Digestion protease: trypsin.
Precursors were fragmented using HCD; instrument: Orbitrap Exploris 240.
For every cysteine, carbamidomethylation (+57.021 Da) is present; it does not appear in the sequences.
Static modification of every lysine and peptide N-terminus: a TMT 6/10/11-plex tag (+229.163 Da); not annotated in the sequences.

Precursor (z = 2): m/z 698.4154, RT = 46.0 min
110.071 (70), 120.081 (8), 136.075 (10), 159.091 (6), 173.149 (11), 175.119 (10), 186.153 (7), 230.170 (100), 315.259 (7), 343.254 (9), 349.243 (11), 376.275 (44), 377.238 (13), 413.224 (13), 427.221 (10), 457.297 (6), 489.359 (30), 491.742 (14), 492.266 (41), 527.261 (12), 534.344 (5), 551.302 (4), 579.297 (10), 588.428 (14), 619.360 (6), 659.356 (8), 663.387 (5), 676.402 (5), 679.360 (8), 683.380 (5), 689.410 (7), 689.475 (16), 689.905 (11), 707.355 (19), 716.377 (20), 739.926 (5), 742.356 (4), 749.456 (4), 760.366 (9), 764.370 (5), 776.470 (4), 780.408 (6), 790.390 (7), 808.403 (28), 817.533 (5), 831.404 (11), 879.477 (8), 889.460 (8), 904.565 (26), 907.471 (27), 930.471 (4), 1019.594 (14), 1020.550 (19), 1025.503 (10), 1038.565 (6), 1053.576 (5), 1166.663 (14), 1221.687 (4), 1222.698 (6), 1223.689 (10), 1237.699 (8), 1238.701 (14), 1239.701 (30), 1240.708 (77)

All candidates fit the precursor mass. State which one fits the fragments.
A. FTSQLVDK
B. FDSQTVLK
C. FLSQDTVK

Choice B (FDSQTVLK). b and y ions matched to peaks: 4 for A, 14 for B and 4 for C.

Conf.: 99%
Peak labels:
- 376.275: y1
- 489.359: y2
- 588.428: y3
- 689.475: y4
- 817.533: y5
- 904.565: y6
- 1019.594: y7
- 377.238: b1
- 492.266: b2
- 579.297: b3
- 707.355: b4
- 808.403: b5
- 907.471: b6
- 1020.550: b7
- 790.390: b5-H2O
- 889.460: b6-H2O
- 349.243: a1
- 551.302: a3
- 679.360: a4
- 780.408: a5
- 879.477: a6
- 689.410: prec-H2O(2+)
- 689.905: prec-NH3(2+)
- 120.081: immonium F
- 230.170: whole tag